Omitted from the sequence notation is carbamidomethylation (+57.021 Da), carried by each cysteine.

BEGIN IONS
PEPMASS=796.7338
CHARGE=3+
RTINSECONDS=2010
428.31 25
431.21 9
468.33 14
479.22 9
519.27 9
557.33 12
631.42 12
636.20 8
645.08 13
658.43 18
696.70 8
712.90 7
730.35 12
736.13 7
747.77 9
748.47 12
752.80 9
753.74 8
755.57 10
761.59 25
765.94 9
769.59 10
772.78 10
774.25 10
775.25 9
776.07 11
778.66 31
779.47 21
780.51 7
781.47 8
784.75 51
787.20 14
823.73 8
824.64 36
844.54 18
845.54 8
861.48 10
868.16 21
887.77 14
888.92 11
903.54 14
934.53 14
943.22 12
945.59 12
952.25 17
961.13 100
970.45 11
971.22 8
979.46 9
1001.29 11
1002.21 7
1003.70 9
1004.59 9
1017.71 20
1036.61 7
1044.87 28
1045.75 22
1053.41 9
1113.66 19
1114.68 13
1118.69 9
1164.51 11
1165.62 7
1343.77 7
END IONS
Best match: (+42.01)-SGPAIDASPALTFNQSSASIQQR
Match confidence: 0.99
Chemical formula: C101H162N30O37
Theoretical neutral mass: 2387.1717 Da
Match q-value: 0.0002
Protein's organism: Mycobacterium tuberculosis
Neutral mass: 2387.180 Da
Order not shown by the fragments: S1-P3, A10-F13, N14-A18, S19-I20, Q21-R23
Ion assignments:
| m/z | ion |
|---|---|
| 431.21 | y3 |
| 468.33 | b5 |
| 631.42 | y5 |
| 776.07 | y14^2 |
| 824.64 | y15^2 |
| 868.16 | y16^2 |
| 903.54 | y17^2 |
| 961.13 | y18^2 |
| 979.46 | b20^2 |
| 1017.71 | y19^2 |
| 1053.41 | y20^2 |
| 1118.69 | y10 |

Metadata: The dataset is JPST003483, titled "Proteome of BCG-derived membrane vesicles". The biological source of the sample is Mycobacterium tuberculosis variant bovis BCG. The sample: strain: BCG; material: membrane vesicles; extract: SDS-PAGE in-gel tryptic digest. Protein cleavage by trypsin. The mass spectrometer used for acquisition was LTQ Orbitrap Velos Pro. Fragment masses are of low resolution, good to about 0.5 m/z.